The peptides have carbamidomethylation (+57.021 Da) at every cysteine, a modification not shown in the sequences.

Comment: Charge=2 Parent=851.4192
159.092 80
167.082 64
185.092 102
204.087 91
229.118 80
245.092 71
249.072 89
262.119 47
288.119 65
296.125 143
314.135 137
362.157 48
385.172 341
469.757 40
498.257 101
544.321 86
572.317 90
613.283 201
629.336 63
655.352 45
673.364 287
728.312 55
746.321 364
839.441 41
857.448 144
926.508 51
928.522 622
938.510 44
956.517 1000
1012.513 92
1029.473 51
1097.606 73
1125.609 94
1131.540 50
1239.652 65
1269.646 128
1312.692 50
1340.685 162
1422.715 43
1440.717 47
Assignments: y2 249.072 | y3 362.157 | y7 746.321 | y10 1029.473 | b5 572.317 | b6 673.364 | b8 857.448 | b9 956.517 | b12 1269.646 | b13 1340.685 | y7-H2O 728.312 | b6-H2O 655.352 | b8-H2O 839.441 | b9-H2O 938.510 | b9-H2O++ 469.757 | a5 544.321 | a9 928.522 | a13 1312.692 | int PS-H2O 167.082 | int PS 185.092 | int LD 229.118 | int SEA 288.119 | int PSE-H2O 296.125 | int PSE 314.135 | int PSEA 385.172 | int PSEAL 498.257 | int PSEALD 613.283
Leading candidate: TRSQVTPSVPSEALDD
Estimated confidence: 0.90
Runners-up: none in contention
Formula: C70H116N20O29 | Measured neutral mass: 1700.824 Da

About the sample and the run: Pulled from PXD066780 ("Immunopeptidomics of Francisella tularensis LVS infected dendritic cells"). No enzymatic digestion preceded the measurement of these peptides. Measured on Q Exactive.